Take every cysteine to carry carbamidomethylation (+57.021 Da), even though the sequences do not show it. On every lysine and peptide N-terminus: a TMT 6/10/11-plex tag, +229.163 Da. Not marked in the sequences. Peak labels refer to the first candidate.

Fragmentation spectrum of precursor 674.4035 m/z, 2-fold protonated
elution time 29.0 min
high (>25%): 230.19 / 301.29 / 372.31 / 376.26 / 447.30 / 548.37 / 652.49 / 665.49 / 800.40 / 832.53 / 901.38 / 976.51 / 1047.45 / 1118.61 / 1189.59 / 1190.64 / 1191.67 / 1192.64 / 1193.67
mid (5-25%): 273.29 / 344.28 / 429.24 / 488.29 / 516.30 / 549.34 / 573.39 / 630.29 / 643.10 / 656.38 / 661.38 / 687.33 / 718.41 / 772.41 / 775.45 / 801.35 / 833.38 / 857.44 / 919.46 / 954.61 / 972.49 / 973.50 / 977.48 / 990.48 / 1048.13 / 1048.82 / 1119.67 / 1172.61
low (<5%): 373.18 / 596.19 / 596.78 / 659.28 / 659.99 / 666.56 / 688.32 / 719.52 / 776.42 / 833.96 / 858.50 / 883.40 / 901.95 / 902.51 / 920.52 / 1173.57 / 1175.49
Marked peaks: y1+ +K = 376.26 | y2+ +A = 447.30 | y3+ +T = 548.37 | y4+ +I = 661.38 | y5+ +G = 718.41 | y6+ +G = 775.45 | y7+ +G = 832.53 | y8+ +S = 919.46 | y9+ +G = 976.51 | y10+ +A = 1047.45 | b1+ +A = 301.29 | b2+ +A = 372.31 | b3+ +G = 429.24 | b4+ +S = 516.30 | b5+ +G = 573.39 | b6+ +G = 630.29 | b7+ +G = 687.33 | b8+ +I = 800.40 | b9+ +T = 901.38 | b10+ +A = 972.49 | b9-H2O+ = 883.40 | b10-H2O+ = 954.61 | a1+ = 273.29 | a2+ = 344.28 | a4+ = 488.29 | a7+ = 659.28 | a8+ = 772.41 | precursor-H2O++ = 665.49 | b2+ 13C = 373.18 | y3+ 13C = 549.34 | b7+ 13C = 688.32 | y5+ 13C = 719.52 | y6+ 13C = 776.42 | b8+ 13C = 801.35 | y7+ 13C = 833.38 | y8+ 13C = 920.52 | b10+ 13C = 973.50 | y9+ 13C = 977.48
Possible identities:
- AAGSGGGITAK (0.99)
PTMs: only the fixed ones | Chemical formula: C52[13C]8H104N14[15N]2O18 | Calculated mass: 1346.7924 Da | Intensity explained: 60% | Bonds covered: 10 of 10 | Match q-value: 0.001 | Order taken from the database: none

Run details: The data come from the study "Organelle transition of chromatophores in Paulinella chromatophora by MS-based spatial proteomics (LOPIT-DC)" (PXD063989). Sampled organism(s): Paulinella chromatophora. Experimental condition: material: cells; channels: 10 differential centrifugation fractions plus whole cell lysate. The digest was prepared with trypsin. Instrument and fragmentation method: Orbitrap Fusion Lumos, CID. Fragment tolerance: 0.5 m/z.